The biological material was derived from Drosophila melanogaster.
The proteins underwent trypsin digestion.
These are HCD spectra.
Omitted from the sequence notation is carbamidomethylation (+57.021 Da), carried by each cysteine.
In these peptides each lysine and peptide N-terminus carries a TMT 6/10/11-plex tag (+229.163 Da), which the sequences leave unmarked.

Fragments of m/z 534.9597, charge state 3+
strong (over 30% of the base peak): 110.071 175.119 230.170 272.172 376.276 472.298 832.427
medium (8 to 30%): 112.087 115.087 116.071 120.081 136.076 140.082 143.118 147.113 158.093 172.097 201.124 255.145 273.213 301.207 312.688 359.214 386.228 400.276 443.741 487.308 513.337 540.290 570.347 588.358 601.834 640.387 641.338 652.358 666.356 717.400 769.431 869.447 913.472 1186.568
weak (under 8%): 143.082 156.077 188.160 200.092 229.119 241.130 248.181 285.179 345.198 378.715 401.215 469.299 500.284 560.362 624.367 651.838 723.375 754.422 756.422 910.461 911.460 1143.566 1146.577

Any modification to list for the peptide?
No modifications to list.

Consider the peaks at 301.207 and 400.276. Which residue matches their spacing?
Here the gap is 99.069, a match for valine (V) with its residue mass of 99.068.

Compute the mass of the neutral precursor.
The value is 1601.857 Da, the product of (m/z − 1.00728) and 3.

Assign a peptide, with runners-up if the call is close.
1. AVSTEDITREPR (99%)

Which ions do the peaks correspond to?
R-NH3 immonium	112.087
y1-NH3	158.093
y1	175.119
int DI-CO	201.124
int DI	229.119
whole tag	230.170
y2-NH3	255.145
y2	272.172
a1	273.213
b1	301.207
y6²⁺	386.228
b2	400.276
y3	401.215
y7²⁺	443.741
b3-H2O	469.299
b3	487.308
int ITRE	500.284
y4-NH3	540.290
a4	560.362
b4-H2O	570.347
b4	588.358
b9²⁺	601.834
y5-NH3	641.338
y11²⁺	651.838
b10²⁺	666.356
b5	717.400
y6-NH3	754.422
b6	832.427
y7-NH3	869.447
y10-NH3	1186.568